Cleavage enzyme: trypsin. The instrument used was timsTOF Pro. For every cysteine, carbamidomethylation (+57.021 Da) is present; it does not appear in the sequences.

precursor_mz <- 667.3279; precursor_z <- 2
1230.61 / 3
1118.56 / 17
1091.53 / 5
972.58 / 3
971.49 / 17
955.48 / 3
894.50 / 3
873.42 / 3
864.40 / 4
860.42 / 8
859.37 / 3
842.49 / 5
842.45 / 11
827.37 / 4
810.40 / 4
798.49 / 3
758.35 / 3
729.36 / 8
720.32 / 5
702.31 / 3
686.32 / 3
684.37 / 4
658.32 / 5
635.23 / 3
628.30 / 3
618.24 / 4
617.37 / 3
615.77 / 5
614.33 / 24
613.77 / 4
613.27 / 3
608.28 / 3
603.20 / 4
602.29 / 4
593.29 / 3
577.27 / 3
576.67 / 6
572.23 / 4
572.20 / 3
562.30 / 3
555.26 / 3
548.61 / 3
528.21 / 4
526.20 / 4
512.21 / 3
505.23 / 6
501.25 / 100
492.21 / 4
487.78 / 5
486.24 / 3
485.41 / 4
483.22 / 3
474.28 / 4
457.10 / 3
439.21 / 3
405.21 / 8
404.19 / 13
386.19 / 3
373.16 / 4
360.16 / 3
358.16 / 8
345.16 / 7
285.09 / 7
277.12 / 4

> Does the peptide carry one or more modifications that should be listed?
No modification to report.

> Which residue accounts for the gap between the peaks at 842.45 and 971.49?
It works out to 129.04, which fits glutamate (E) (residue mass 129.04).

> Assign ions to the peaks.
{"FE internal": 277.12, "b3-H2O": 345.16, "EID internal": 358.16, "y3-H2O": 386.19, "y3": 404.19, "y8^2": 486.24, "b4": 492.21, "y4": 501.25, "FEID internal": 505.23, "y5": 614.33, "prec-H2O^2": 658.32, "b6-H2O": 702.31, "b6": 720.32, "y6": 729.36, "y7": 842.45, "y8": 971.49, "y9": 1118.56}

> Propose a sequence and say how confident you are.
NTFEIDLPPCK
Match confidence: 0.99

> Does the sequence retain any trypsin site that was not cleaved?
It has none.

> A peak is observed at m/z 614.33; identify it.
m/z: 614.33 | Ion: y5 | Description: the last 5 residues (LPPCK), charge 1+

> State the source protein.
Vitellogenin 3, phosvitinless isoform X1 (vtg3, A0A1S3T3I9, Salmo salar), residues 891 to 901; it is shared, with other genes numbering 1.